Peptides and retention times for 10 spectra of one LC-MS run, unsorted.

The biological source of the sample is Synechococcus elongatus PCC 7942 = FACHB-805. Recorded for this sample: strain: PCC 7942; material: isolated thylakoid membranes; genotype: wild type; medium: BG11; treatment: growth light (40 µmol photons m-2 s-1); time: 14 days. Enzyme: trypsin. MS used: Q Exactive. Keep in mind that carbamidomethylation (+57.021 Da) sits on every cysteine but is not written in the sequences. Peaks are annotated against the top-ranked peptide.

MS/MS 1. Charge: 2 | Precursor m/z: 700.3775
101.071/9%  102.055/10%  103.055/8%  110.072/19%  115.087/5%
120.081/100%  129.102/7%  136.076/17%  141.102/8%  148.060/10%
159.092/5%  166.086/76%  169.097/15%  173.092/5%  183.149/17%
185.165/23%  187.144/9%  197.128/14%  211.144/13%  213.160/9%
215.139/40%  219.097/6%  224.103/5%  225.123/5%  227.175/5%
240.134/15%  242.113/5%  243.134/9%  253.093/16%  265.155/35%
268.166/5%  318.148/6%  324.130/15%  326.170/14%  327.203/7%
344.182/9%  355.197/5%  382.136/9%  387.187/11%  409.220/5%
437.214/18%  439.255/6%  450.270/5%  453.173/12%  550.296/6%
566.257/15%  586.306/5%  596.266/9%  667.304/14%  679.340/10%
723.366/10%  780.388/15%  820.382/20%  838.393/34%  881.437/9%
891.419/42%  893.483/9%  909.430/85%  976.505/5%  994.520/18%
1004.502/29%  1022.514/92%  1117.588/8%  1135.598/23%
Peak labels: 166.086 [y_1 +F] | 265.155 [y_2 +V] | 243.134 [b_2 +EI] | 344.182 [b_3 +T] | 586.306 [b_5 +LE] | 723.366 [b_6 +H] | 838.393 [b_7 +D] | 909.430 [b_8 +A] | 1022.514 [b_9 +L] | 1135.598 [b_10 +L] | 225.123 [b_2-H2O] | 326.170 [b_3-H2O] | 439.255 [b_4-H2O] | 820.382 [b_7-H2O] | 891.419 [b_8-H2O] | 1004.502 [b_9-H2O] | 1117.588 [b_10-H2O] | 102.055 [a_1] | 215.139 [a_2] | 881.437 [a_8] | 994.520 [a_9] | 185.165 [int(LV-CO)] | 213.160 [int(LV)] | 227.175 [int(LL)] | 253.093 [int(HD)] | 324.130 [int(HDA)] | 382.136 [int(EHD)] | 437.214 [int(HDAL)] | 453.173 [int(EHDA)] | 110.072 [imm H] | 120.081 [imm F]
Interpretation: EITLEHDALLVF 99%
tR = 70.8 min

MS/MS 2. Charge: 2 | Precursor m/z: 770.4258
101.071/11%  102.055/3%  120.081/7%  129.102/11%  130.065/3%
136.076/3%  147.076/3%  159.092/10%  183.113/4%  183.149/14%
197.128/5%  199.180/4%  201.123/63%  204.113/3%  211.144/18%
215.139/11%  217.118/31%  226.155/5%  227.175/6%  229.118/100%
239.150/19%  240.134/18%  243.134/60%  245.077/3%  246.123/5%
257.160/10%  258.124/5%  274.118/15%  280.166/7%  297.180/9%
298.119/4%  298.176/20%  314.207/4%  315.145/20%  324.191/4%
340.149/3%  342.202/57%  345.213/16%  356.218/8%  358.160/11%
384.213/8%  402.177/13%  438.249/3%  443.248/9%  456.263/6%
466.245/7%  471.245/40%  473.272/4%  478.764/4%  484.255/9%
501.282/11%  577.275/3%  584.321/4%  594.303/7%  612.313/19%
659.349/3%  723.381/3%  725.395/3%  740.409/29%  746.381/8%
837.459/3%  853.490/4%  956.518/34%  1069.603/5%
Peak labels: 217.118 [y_2 +PT] | 345.213 [y_3 +K] | 473.272 [y_4 +Q] | 659.349 [y_5 +W] | 746.381 [y_6 +S] | 956.518 [y_8 +PL] | 478.764 [y_8^2+] | 1069.603 [y_9 +I] | 229.118 [b_2 +DL] | 342.202 [b_3 +L] | 471.245 [b_4 +E] | 102.055 [y_1-H2O] | 324.191 [b_3-H2O] | 201.123 [a_2] | 314.207 [a_3] | 443.248 [a_4] | 183.149 [int(IP-CO)] | 199.180 [int(LL-CO)] | 211.144 [int(IP)] | 215.139 [int(LE-CO)] | 226.155 [int(KP)] | 227.175 [int(LL)] | 243.134 [int(LE)] | 246.123 [int(SW-CO)] | 257.160 [int(QK)] | 274.118 [int(SW)] | 280.166 [int(PLS-H2O)] | 298.176 [int(PLS)] | 315.145 [int(WQ)] | 356.218 [int(LLE)] | 402.177 [int(SWQ)] | 484.255 [int(PLSW)] | 612.313 [int(PLSWQ)] | 740.409 [int(PLSWQK)] | 101.071 [imm Q] | 159.092 [imm W]
Interpretation: DLLEIPLSWQKPT 99%
tR = 72.1 min

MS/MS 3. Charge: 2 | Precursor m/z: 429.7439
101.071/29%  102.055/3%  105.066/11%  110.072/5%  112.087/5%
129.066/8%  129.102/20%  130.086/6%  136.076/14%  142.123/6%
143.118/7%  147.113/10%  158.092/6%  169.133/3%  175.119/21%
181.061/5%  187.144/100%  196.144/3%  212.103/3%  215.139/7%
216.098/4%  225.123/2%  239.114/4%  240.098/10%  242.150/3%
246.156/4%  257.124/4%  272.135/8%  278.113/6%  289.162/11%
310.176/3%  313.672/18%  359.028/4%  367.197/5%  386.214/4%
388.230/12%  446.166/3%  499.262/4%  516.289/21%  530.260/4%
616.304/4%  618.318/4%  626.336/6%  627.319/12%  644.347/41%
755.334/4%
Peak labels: 175.119 [y_1 +R] | 289.162 [y_2 +N] | 388.230 [y_3 +V] | 516.289 [y_4 +Q] | 644.347 [y_5 +Q] | 215.139 [b_2 +TL] | 158.092 [y_1-NH3] | 272.135 [y_2-NH3] | 499.262 [y_4-NH3] | 627.319 [y_5-NH3] | 187.144 [a_2] | 242.150 [int(LQ)] | 257.124 [int(QQ)] | 101.071 [imm Q] | 112.087 [imm R-NH3]
Interpretation: TLQQVNR 99%
tR = 19.8 min

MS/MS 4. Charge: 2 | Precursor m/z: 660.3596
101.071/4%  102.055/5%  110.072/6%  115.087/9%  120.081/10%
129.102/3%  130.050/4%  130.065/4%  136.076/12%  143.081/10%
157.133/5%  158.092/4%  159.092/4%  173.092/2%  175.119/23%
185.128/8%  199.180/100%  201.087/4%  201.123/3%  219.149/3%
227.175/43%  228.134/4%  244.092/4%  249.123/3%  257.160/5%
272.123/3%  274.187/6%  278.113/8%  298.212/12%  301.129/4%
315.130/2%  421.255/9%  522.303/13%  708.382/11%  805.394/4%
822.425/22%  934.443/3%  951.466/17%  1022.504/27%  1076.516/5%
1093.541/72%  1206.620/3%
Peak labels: 175.119 [y_1 +R] | 274.187 [y_2 +V] | 421.255 [y_3 +F] | 522.303 [y_4 +T] | 708.382 [y_5 +W] | 822.425 [y_6 +N] | 951.466 [y_7 +E] | 1022.504 [y_8 +A] | 1093.541 [y_9 +A] | 1206.620 [y_10 +I] | 227.175 [b_2 +LI] | 298.212 [b_3 +A] | 158.092 [y_1-NH3] | 257.160 [y_2-NH3] | 805.394 [y_6-NH3] | 934.443 [y_7-NH3] | 1076.516 [y_9-NH3] | 199.180 [a_2] | 115.087 [int(AA-CO)] | 143.081 [int(AA)] | 157.133 [int(IA-CO)] | 173.092 [int(AE-CO)] | 185.128 [int(IA)] | 201.087 [int(AE)] | 244.092 [int(EN)] | 249.123 [int(TF)] | 272.123 [int(AAE)] | 301.129 [int(NW)] | 315.130 [int(AEN)] | 102.055 [imm E] | 120.081 [imm F] | 159.092 [imm W]
Interpretation: LIAAENWTFVR 99%
tR = 57.1 min

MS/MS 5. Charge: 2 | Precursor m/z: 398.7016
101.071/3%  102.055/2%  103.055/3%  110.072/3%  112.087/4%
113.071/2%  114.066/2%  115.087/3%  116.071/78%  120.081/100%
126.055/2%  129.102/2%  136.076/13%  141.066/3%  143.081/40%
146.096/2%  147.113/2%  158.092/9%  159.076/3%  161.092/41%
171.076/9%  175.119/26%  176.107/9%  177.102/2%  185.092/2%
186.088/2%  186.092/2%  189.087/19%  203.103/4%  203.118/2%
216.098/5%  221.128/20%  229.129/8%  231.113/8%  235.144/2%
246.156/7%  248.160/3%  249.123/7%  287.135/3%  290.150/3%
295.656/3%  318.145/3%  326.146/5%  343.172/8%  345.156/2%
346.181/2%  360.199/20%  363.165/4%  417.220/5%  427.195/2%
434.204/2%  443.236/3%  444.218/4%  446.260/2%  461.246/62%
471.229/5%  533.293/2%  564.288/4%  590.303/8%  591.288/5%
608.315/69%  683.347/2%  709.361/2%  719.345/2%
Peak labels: 175.119 [y_1 +R] | 246.156 [y_2 +A] | 360.199 [y_3 +N] | 461.246 [y_4 +T] | 608.315 [y_5 +F] | 709.361 [y_6 +T] | 189.087 [b_2 +ST] | 158.092 [y_1-NH3] | 229.129 [y_2-NH3] | 343.172 [y_3-NH3] | 443.236 [y_4-H2O] | 444.218 [y_4-NH3] | 590.303 [y_5-H2O] | 591.288 [y_5-NH3] | 295.656 [y_5-H2O^2+] | 346.181 [y_6-H2O^2+] | 171.076 [b_2-H2O] | 318.145 [b_3-H2O] | 161.092 [a_2] | 186.088 [int(NA)] | 216.098 [int(TN)] | 221.128 [int(TF-CO)] | 231.113 [int(TF-H2O)] | 249.123 [int(TF)] | 287.135 [int(TNA)] | 345.156 [int(FTN-H2O)] | 363.165 [int(FTN)] | 434.204 [int(FTNA)] | 112.087 [imm R-NH3] | 120.081 [imm F]
Interpretation: STFTNAR 99%
tR = 19.7 min

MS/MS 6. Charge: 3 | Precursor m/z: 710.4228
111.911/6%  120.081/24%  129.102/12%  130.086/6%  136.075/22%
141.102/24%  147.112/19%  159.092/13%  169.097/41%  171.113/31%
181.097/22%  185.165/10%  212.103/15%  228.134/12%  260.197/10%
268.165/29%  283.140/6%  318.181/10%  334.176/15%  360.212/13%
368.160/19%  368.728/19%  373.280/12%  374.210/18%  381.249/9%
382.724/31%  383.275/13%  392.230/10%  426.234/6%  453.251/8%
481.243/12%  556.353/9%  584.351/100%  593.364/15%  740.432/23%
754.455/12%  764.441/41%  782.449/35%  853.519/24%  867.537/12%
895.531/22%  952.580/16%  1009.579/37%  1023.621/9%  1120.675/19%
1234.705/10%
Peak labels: 147.112 [y_1 +K] | 260.197 [y_2 +L] | 373.280 [y_3 +L] | 593.364 [y_5 +GY] | 740.432 [y_6 +F] | 853.519 [y_7 +I] | 952.580 [y_8 +V] | 1023.621 [y_9 +A] | 1120.675 [y_10 +P] | 1234.705 [y_11 +N] | 383.275 [b_3 +RII] | 584.351 [b_5 +SN] | 782.449 [b_7 +PT] | 895.531 [b_8 +L] | 1009.579 [b_9 +N] | 129.102 [y_1-H2O] | 130.086 [y_1-NH3] | 764.441 [b_7-H2O] | 382.724 [b_7-H2O^2+] | 556.353 [a_5] | 754.455 [a_7] | 867.537 [a_8] | 141.102 [int(PA-CO)] | 169.097 [int(PA)] | 171.113 [int(AV)] | 212.103 [int(NP)] | 228.134 [int(LN)] | 268.165 [int(PAV)] | 283.140 [int(NPA)] | 318.181 [int(IFG)] | 334.176 [int(GYL)] | 368.160 [int(FGY)] | 381.249 [int(PAVI)] | 426.234 [int(NPTL)] | 481.243 [int(IFGY)] | 120.081 [imm F] | 136.075 [imm Y]
Interpretation: RIISNPTLNPAVIFGYLLK 99%
tR = 76.5 min

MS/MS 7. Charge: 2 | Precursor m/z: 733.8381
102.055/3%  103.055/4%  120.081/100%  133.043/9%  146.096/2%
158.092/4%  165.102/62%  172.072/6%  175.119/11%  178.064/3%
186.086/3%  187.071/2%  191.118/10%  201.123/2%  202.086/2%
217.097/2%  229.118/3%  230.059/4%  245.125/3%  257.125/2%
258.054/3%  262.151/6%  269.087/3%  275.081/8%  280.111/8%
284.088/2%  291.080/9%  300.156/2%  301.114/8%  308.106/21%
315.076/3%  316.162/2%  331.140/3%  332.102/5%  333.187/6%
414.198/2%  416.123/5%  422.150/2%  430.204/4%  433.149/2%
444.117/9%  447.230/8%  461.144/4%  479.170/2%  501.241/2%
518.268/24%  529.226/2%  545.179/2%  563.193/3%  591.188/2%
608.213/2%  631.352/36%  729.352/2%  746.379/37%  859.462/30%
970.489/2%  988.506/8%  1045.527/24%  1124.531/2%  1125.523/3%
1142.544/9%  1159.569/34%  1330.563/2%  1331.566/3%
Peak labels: 175.119 [y_1 +R] | 262.151 [y_2 +S] | 333.187 [y_3 +A] | 447.230 [y_4 +N] | 518.268 [y_5 +A] | 631.352 [y_6 +I] | 746.379 [y_7 +D] | 859.462 [y_8 +I] | 988.506 [y_9 +E] | 1045.527 [y_10 +G] | 1159.569 [y_11 +N] | 308.106 [b_2 +FC] | 422.150 [b_3 +N] | 479.170 [b_4 +G] | 608.213 [b_5 +E] | 158.092 [y_1-NH3] | 245.125 [y_2-NH3] | 316.162 [y_3-NH3] | 430.204 [y_4-NH3] | 501.241 [y_5-NH3] | 729.352 [y_7-NH3] | 970.489 [y_9-H2O] | 1142.544 [y_11-NH3] | 591.188 [b_5-NH3] | 280.111 [a_2] | 172.072 [int(NG)] | 186.086 [int(AN)] | 187.071 [int(GE)] | 201.123 [int(ID-CO)] | 229.118 [int(ID)] | 257.125 [int(ANA)] | 275.081 [int(CN)] | 300.156 [int(GEI)] | 301.114 [int(NGE)] | 332.102 [int(CNG)] | 414.198 [int(NGEI)] | 461.144 [int(CNGE)] | 102.055 [imm E] | 120.081 [imm F] | 133.043 [imm C(cam)]
Interpretation: FCNGEIDIANASR 99%
tR = 41.4 min

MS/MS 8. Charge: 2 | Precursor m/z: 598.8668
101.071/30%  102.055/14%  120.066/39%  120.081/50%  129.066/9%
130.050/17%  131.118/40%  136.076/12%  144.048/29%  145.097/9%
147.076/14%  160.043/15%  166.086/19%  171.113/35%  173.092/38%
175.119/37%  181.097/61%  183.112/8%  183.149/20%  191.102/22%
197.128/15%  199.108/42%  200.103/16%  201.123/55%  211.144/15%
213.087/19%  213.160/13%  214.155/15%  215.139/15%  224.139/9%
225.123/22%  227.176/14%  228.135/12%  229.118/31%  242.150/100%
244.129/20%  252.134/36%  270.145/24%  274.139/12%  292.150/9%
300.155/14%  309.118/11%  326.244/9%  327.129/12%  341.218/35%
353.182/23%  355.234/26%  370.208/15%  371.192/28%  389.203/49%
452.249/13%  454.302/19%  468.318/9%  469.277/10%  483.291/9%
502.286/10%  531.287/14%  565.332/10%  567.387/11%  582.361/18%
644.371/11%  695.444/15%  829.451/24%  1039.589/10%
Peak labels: 120.066 [y_1 +T] | 191.102 [y_2 +A] | 292.150 [y_3 +T] | 389.203 [y_4 +P] | 502.286 [y_5 +L] | 242.150 [b_2 +LQ] | 355.234 [b_3 +L] | 483.291 [b_4 +Q] | 582.361 [b_5 +V] | 695.444 [b_6 +L] | 102.055 [y_1-H2O] | 173.092 [y_2-H2O] | 274.139 [y_3-H2O] | 371.192 [y_4-H2O] | 224.139 [b_2-H2O] | 225.123 [b_2-NH3] | 565.332 [b_5-NH3] | 214.155 [a_2] | 252.134 [int(PTA-H2O)] | 270.145 [int(PTA)] | 326.244 [int(VLL)] | 341.218 [int(LQV)] | 370.208 [int(QLQ)] | 454.302 [int(LQVL)] | 469.277 [int(QLQV)] | 101.071 [imm Q]
Interpretation: LQLQVLLPTAT 99%
tR = 71.4 min

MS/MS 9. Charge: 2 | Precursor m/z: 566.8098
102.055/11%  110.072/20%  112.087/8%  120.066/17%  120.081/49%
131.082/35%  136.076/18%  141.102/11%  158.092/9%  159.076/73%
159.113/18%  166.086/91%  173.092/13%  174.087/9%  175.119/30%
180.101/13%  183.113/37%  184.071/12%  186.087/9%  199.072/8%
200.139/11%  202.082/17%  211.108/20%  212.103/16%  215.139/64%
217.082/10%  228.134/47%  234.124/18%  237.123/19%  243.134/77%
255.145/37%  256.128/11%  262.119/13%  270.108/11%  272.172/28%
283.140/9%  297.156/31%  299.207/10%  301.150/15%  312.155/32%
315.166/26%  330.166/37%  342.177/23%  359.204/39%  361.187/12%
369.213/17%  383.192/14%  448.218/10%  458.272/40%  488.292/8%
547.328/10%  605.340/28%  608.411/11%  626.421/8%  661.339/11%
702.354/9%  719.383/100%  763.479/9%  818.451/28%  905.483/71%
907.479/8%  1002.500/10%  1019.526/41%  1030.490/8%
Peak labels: 175.119 [y_1 +R] | 272.172 [y_2 +P] | 359.204 [y_3 +S] | 458.272 [y_4 +V] | 605.340 [y_5 +F] | 719.383 [y_6 +N] | 818.451 [y_7 +V] | 905.483 [y_8 +S] | 1019.526 [y_9 +N] | 228.134 [b_2 +IN] | 315.166 [b_3 +S] | 158.092 [y_1-NH3] | 255.145 [y_2-NH3] | 342.177 [y_3-NH3] | 702.354 [y_6-NH3] | 1002.500 [y_9-NH3] | 211.108 [b_2-NH3] | 297.156 [b_3-H2O] | 200.139 [a_2] | 174.087 [int(NS-CO)] | 184.071 [int(NS-H2O)] | 202.082 [int(NS)] | 234.124 [int(NF-CO)] | 262.119 [int(NF)] | 283.140 [int(NSV-H2O)] | 301.150 [int(NSV)] | 361.187 [int(VNF)] | 448.218 [int(SVNF)] | 112.087 [imm R-NH3] | 120.081 [imm F]
Interpretation: INSVNFVSPR 99%
tR = 39.4 min

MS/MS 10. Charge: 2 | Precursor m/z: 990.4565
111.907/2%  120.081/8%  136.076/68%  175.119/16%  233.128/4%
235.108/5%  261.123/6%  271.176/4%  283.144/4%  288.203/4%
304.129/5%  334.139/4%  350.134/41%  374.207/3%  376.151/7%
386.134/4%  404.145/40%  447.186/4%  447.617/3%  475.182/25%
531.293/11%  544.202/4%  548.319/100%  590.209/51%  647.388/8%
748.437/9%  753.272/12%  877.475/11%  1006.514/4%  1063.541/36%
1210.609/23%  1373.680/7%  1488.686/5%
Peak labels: 175.119 [y_1 +R] | 288.203 [y_2 +L] | 548.319 [y_4 +PY] | 647.388 [y_5 +V] | 748.437 [y_6 +T] | 877.475 [y_7 +E] | 1006.514 [y_8 +E] | 1063.541 [y_9 +G] | 1210.609 [y_10 +F] | 1373.680 [y_11 +Y] | 1488.686 [y_12 +D] | 271.176 [y_2-NH3] | 531.293 [y_4-NH3] | 404.145 [b_3-NH3] | 475.182 [b_4-NH3] | 590.209 [b_5-NH3] | 753.272 [b_6-NH3] | 233.128 [int(PY-CO)] | 235.108 [int(YA)] | 261.123 [int(PY)] | 334.139 [int(FGE)] | 350.134 [int(YAD)] | 374.207 [int(PYL)] | 120.081 [imm F] | 136.076 [imm Y]
Interpretation: QEYADYFGEETVPYLR 99%
tR = 76.2 min